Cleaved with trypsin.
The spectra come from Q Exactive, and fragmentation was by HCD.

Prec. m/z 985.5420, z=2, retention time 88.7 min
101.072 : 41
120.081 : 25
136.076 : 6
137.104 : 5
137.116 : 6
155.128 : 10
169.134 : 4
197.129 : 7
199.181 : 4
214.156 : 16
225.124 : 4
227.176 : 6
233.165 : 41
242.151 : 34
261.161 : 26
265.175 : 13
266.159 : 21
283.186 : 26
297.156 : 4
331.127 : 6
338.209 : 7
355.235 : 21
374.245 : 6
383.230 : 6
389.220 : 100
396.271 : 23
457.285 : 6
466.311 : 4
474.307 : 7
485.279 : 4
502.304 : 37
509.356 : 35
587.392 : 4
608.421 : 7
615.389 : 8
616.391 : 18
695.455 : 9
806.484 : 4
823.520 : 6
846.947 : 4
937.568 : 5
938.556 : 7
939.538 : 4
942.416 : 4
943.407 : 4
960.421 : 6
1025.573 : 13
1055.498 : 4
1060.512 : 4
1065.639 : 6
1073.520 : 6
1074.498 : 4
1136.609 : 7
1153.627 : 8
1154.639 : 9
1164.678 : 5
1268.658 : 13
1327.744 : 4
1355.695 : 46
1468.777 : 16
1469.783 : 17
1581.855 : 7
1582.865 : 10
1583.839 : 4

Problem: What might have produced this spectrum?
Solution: FIQLLSDQSDQSVLIQK[Label:13C(6)15N(2)], probability 99%

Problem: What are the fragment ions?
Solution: 155.128 y1, 283.186 y2, 396.271 y3, 509.356 y4, 608.421 y5, 695.455 y6, 823.520 y7, 1025.573 y9, 1153.627 y10, 1268.658 y11, 1355.695 y12, 1468.777 y13, 1581.855 y14, 261.161 b2, 389.220 b3, 502.304 b4, 615.389 b5, 137.116 y1-H2O, 265.175 y2-H2O, 266.159 y2-NH3, 806.484 y7-NH3, 1136.609 y10-NH3, 846.947 y15-NH3(2+), 485.279 b4-NH3, 233.165 a2, 474.307 a4, 587.392 a5, 199.181 int LL-CO, 214.156 int IQ-CO, 227.176 int LL, 242.151 int IQ, 331.127 int SDQ, 355.235 int IQL, 101.072 immonium Q, 120.081 immonium F, 1154.639 y10 iso1, 1469.783 y13 iso1, 1582.865 y14 iso1

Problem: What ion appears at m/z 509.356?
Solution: m/z 509.356: y4, the last 4 residues (LIQK), charge 1+.

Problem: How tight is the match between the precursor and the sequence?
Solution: We calculate m/z 985.5379, so the error is +4.2 ppm.

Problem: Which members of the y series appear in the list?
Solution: y1, y2, y3, y4, y5, y6, y7, y9, y10, y11, y12, y13 and y14.